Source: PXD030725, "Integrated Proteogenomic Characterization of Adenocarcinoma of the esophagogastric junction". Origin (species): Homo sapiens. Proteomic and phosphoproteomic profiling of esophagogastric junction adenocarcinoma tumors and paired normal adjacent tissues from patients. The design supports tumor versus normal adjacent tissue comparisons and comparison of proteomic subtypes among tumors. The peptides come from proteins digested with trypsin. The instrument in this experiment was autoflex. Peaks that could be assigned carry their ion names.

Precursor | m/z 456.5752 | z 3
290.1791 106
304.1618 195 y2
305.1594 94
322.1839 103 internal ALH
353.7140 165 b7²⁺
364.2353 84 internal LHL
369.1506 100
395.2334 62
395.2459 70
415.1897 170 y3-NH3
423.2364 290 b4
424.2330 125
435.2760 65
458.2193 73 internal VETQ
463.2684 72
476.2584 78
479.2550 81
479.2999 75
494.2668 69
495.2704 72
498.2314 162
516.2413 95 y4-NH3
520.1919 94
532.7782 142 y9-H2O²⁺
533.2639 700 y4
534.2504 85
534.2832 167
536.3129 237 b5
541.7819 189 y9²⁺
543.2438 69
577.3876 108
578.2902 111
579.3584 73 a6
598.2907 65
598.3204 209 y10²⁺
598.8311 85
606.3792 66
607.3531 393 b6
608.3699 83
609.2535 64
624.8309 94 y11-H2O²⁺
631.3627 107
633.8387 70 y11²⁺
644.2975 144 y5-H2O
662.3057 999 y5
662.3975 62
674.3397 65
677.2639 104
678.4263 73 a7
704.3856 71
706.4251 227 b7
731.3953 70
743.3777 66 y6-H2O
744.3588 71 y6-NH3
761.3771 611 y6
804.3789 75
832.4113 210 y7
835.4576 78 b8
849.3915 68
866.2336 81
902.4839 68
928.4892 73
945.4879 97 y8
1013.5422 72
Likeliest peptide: TALHLAVETQER (confidence 99%)
Monoisotopic mass: 1366.7205 Da | Error: -12.2 ppm | Matched intensity: 65% | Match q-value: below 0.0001 | Order not shown by the fragments: T9-Q10, E11-R12